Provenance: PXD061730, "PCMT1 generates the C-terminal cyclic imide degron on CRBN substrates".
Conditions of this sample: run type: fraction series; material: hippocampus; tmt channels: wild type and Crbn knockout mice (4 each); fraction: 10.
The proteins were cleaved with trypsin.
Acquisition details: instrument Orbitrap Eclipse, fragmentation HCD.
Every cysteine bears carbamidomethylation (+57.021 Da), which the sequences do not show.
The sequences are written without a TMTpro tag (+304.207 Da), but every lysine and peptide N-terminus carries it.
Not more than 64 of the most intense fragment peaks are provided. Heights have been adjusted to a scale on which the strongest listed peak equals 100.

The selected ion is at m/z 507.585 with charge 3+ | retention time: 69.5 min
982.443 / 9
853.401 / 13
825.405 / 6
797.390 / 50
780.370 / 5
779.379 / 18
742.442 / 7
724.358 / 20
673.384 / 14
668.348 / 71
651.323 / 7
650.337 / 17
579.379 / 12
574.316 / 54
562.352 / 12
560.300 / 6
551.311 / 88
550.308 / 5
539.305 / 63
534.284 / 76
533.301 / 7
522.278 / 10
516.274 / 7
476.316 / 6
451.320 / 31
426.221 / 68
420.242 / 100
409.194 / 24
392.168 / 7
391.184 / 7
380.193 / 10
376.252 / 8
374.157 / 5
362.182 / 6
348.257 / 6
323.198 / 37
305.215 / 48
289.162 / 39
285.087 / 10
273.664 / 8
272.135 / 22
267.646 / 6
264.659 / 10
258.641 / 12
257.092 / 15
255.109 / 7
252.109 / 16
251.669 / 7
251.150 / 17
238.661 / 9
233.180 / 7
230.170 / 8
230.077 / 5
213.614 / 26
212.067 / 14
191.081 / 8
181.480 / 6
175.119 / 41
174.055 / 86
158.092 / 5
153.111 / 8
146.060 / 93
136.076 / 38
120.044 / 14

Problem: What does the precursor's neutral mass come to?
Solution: By the relation M = (m/z − 1.00728) × 3, M is 1519.733 Da.

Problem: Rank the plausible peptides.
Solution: DNW(+3.99)EELHNR
Probability correct: 90%

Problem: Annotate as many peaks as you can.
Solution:
175.119	y1+
289.162	y2+
426.221	y3+
213.614	y3++
539.305	y4+
668.348	y5+
797.390	y6+
420.242	b1+
534.284	b2+
724.358	b3+
853.401	b4+
982.443	b5+
158.092	y1-NH3+
272.135	y2-NH3+
409.194	y3-NH3+
522.278	y4-NH3+
650.337	y5-H2O+
651.323	y5-NH3+
779.379	y6-H2O+
780.370	y6-NH3+
516.274	b2-H2O+
825.405	a4+
251.150	internal LH
252.109	internal HN
362.182	internal ELH-H2O
380.193	internal ELH
305.215	whole tag

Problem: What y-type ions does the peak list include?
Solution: y1, y2, y3, y4, y5 and y6.

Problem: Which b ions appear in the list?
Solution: b1, b2, b3, b4 and b5.